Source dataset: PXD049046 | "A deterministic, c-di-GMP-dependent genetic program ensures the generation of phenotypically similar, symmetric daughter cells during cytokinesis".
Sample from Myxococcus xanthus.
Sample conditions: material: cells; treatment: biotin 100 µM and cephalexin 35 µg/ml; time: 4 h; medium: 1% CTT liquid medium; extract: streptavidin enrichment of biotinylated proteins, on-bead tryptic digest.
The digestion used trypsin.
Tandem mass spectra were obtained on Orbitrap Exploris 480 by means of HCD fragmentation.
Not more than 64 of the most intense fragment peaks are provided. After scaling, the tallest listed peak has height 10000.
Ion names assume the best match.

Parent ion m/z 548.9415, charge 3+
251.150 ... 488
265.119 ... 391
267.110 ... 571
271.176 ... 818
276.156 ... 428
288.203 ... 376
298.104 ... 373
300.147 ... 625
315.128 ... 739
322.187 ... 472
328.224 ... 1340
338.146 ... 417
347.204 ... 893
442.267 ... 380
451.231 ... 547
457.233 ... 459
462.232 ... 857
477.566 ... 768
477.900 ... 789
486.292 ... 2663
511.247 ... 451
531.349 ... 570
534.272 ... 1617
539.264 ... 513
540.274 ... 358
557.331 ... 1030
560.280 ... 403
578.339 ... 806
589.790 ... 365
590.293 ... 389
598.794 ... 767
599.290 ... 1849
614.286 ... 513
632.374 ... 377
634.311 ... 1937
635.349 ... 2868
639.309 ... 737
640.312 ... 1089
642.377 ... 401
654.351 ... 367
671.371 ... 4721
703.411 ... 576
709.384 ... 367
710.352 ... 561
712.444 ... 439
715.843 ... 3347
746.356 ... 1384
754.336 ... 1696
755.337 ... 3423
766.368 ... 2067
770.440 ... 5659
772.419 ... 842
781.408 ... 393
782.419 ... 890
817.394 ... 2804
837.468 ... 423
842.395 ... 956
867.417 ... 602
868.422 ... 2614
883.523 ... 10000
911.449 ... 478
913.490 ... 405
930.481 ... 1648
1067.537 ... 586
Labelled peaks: 300.147 is y5++; 322.187 is internal HLA; 338.146 is internal AEH; 347.204 is y3; 451.231 is internal AEHL; 457.233 is y8-NH3++; 462.232 is y4; 477.566 is y12+++; 477.900 is y12+++ isotope; 511.247 is y13+++; 534.272 is y9++; 589.790 is y10-H2O++; 590.293 is y10-H2O++ isotope; 598.794 is y10++; 599.290 is y5; 634.311 is y11++; 715.843 is y12++; 746.356 is y6; 766.368 is y13++; 817.394 is y7; 930.481 is y8; 1067.537 is y9
Proposed sequence: LTYAEHLAFHDTAR (0.99)
Molecular formula: C74H109N21O22
Monoisotopic mass: 1643.8056 Da
Mass error: -1.8 ppm
Matched intensity: 32%
Backbone bonds with an ion: 11 of 13
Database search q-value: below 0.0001
Measured neutral mass: 1643.803 Da
Further peaks fit a co-eluting peptide: TIIVNAPIEK (2+), giving 276.156 is y2; 328.224 is b3; 486.292 is y4; 557.331 is y5; 671.371 is y6; 770.440 is y7; 883.523 is y8